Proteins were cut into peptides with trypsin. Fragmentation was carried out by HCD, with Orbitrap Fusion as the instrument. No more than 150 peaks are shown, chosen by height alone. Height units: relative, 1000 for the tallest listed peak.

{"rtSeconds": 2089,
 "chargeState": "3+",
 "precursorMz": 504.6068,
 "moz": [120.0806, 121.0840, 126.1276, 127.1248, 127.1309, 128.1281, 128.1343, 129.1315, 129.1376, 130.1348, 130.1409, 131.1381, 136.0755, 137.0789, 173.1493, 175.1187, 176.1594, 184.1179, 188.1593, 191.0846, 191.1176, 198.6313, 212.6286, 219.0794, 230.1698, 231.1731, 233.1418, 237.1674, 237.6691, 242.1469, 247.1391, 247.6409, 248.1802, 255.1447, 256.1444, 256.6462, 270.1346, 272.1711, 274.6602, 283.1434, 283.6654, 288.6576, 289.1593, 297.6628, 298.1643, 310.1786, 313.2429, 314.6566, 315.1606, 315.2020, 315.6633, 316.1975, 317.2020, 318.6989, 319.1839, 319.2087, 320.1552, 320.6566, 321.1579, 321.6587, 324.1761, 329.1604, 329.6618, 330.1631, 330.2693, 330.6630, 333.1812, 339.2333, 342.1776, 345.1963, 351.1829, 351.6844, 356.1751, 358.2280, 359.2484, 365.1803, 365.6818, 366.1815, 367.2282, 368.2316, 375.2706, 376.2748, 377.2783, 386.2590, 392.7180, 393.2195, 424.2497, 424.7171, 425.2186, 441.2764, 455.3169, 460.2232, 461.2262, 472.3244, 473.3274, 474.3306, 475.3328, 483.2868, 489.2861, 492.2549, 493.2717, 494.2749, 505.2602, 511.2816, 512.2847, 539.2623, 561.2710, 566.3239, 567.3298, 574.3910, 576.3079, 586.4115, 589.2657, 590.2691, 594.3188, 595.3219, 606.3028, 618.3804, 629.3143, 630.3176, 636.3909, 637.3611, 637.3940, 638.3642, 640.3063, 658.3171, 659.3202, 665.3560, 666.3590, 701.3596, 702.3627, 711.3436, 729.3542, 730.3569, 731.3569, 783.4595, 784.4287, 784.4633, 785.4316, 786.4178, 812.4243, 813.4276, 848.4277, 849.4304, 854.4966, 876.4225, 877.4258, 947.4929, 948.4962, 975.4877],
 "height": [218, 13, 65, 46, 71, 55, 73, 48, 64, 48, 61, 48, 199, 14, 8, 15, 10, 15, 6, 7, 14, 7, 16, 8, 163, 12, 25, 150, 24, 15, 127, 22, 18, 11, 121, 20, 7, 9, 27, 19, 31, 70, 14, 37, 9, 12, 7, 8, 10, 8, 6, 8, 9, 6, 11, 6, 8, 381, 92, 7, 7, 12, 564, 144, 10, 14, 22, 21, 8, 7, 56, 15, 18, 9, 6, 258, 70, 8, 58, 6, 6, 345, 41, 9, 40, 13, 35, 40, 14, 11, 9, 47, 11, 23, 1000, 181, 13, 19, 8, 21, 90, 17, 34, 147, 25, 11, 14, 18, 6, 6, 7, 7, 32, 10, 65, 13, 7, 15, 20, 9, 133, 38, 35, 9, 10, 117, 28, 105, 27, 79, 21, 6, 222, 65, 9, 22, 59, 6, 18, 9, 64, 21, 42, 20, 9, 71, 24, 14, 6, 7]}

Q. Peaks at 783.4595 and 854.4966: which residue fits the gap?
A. Spacing 71.0371 -> alanine (A), residue mass 71.0371.

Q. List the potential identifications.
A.
#1 [TMT6plex]-HGSM[Oxidation]AFYPK[TMT6plex] [near certain]

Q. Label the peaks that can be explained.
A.
m/z 473.33: y2
m/z 329.66: b4²⁺
m/z 320.66: b4-H2O²⁺
m/z 376.27: y1
m/z 365.18: b5²⁺
m/z 729.35: b5
m/z 120.08: immonium F
m/z 136.08: immonium Y
m/z 474.33: y2 isotope
m/z 230.17: tag ion
m/z 237.17: y2²⁺
m/z 511.28: b3
m/z 330.16: b4²⁺ isotope
m/z 636.39: y3
m/z 247.14: b3-H2O²⁺
m/z 256.14: b3²⁺
m/z 658.32: b4
m/z 665.36: b5-CH4SO
m/z 321.16: b4-H2O²⁺ isotope
m/z 493.27: b3-H2O
m/z 701.36: a5
m/z 128.13: reporter
m/z 127.13: reporter
m/z 876.42: b6
m/z 365.68: b5²⁺ isotope
m/z 126.13: reporter
m/z 594.32: b4-CH4SO
m/z 730.36: b5 isotope
m/z 129.14: reporter
m/z 812.42: b6-CH4SO
m/z 130.14: reporter
m/z 367.23: b1
m/z 128.13: reporter
m/z 130.13: reporter
m/z 131.14: reporter
m/z 129.13: reporter
m/z 127.12: reporter
m/z 848.43: a6
m/z 377.28: y1 isotope
m/z 637.39: y3 isotope
m/z 424.25: b2
m/z 659.32: b4 isotope
m/z 666.36: b5-CH4SO isotope
m/z 512.28: b3 isotope
m/z 877.43: b6 isotope
m/z 237.67: y2²⁺ isotope
m/z 247.64: b3-H2O²⁺ isotope
m/z 783.46: y4
m/z 702.36: a5 isotope
m/z 339.23: a1
m/z 813.43: b6-CH4SO isotope
m/z 256.65: b3²⁺ isotope
m/z 849.43: a6 isotope
m/z 483.29: a3
m/z 356.18: b5-H2O²⁺
m/z 494.27: b3-H2O isotope
m/z 212.63: b2²⁺
m/z 184.12: b1²⁺
m/z 618.38: y3-H2O
m/z 330.66: b4²⁺ 2nd isotope
m/z 137.08: immonium Y isotope
m/z 121.08: immonium F isotope
m/z 475.33: y2 2nd isotope
m/z 595.32: b4-CH4SO isotope
m/z 231.17: tag ion isotope
m/z 640.31: b4-H2O
m/z 854.50: y5
m/z 455.32: y2-H2O
m/z 731.36: b5 2nd isotope
m/z 630.32: a4
m/z 366.18: b5²⁺ 2nd isotope
m/z 219.08: internal-M[Oxidation]A
m/z 191.08: internal-M[Oxidation]A-CO
m/z 321.66: b4-H2O²⁺ 2nd isotope
m/z 975.49: b7-CH4SO
m/z 784.46: y4 isotope
m/z 318.70: y3²⁺
m/z 711.34: b5-H2O
m/z 368.23: b1 isotope
m/z 359.25: y1-NH3

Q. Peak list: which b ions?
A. b1, b2, b3, b4, b5 and b6.

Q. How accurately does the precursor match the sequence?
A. m/z (calc) = 504.6075; error = -1.5 ppm.